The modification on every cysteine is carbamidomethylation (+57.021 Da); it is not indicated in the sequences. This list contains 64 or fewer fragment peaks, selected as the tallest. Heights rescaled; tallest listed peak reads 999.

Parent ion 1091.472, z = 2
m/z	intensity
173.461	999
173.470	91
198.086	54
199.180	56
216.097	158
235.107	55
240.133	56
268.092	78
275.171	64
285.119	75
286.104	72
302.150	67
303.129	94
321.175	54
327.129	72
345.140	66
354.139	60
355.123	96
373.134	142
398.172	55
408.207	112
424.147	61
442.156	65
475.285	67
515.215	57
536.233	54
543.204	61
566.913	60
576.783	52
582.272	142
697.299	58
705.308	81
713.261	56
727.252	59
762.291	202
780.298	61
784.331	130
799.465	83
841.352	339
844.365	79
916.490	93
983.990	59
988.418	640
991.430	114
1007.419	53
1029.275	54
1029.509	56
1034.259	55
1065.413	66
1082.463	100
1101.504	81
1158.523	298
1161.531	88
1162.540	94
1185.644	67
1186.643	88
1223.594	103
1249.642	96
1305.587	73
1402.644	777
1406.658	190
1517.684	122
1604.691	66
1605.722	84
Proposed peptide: QSSSSTSDPFGIFGSDSSSSSK (0.99)
Calculated mass: 2180.9346 Da | Intensity explained: 50% | Bonds covered: 15 of 21 | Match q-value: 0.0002 | Order not shown by the fragments: Q1-S2, S4-T6, S20-K22
Fragment matches: y3 = 321.175, y4 = 408.207, y6 = 582.272, y7 = 697.299, y8 = 784.331, y9 = 841.352, y10 = 988.418, y11 = 1101.504, y12 = 1158.523, y13 = 1305.587, y14 = 1402.644, y15 = 1517.684, y16 = 1604.691, b2 = 216.097, b3 = 303.129, b8 = 780.298, b2-H2O = 198.086, b3-H2O = 285.119, b3-NH3 = 286.104, b4-NH3 = 373.134, b8-H2O = 762.291, precursor-H2O++ = 1082.463, internal PFG = 302.150

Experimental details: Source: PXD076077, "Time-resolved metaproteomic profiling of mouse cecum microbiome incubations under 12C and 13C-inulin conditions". Protein digestion was performed with trypsin. The mass spectrometer used was Orbitrap Fusion, with HCD as the fragmentation method.